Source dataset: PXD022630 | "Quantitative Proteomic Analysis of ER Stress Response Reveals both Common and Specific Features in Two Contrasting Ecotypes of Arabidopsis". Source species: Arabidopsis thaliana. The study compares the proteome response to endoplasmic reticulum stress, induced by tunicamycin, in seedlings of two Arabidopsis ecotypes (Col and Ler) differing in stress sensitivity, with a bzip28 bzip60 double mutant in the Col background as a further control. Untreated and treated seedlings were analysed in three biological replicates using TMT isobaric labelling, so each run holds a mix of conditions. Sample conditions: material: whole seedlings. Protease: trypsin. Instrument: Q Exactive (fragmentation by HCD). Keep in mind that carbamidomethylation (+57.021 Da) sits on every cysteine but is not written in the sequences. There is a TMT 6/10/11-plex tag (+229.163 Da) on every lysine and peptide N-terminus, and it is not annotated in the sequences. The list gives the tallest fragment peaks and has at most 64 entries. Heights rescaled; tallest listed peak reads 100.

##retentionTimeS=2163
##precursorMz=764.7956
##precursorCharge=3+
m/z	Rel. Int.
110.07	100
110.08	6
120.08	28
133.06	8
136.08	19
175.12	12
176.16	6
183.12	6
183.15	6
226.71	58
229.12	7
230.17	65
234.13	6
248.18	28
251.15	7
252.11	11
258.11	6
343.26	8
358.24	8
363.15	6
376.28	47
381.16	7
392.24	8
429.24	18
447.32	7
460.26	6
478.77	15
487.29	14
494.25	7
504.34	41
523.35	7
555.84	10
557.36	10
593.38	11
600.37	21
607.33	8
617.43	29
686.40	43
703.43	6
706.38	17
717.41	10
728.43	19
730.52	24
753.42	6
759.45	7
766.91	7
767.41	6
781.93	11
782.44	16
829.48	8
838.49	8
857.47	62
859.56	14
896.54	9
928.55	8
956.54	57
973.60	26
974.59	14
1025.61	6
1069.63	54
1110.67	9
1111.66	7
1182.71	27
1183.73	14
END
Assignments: 110.07 imm H; 230.17 whole tag; 857.47 b5; 956.54 b6; 1069.63 b7; 376.28 y1; 504.34 y2; 617.43 y3; 1182.71 b8; 973.60 y6; 730.52 y4; 600.37 b3; 728.43 b4; 782.44 b11++ 13C; 1183.73 b8 13C; 487.29 b2; 974.59 y6 13C; 859.56 y5; 781.93 b11++; 252.11 internal HN; 555.84 y7++; 717.41 b10++; 1110.67 y7; 928.55 a6; 358.24 b1; 838.49 b12++; 829.48 b12-H2O++; 494.25 internal LHNE; 381.16 internal HNE; 1111.66 y7 13C; 229.12 internal EV; 251.15 internal LH; 363.15 internal HNE-H2O; 258.11 internal QE
Proposed sequence: QELQEVLLHNELIQK
ID confidence: 99%
Competing matches: -
Formula: C97[13C]8H176N24[15N]2O30
Monoisotopic mass: 2291.3255 Da
Backbone bonds with an ion: 14 of 14
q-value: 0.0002
Neutral mass: 2291.365 Da
Order taken from the database: none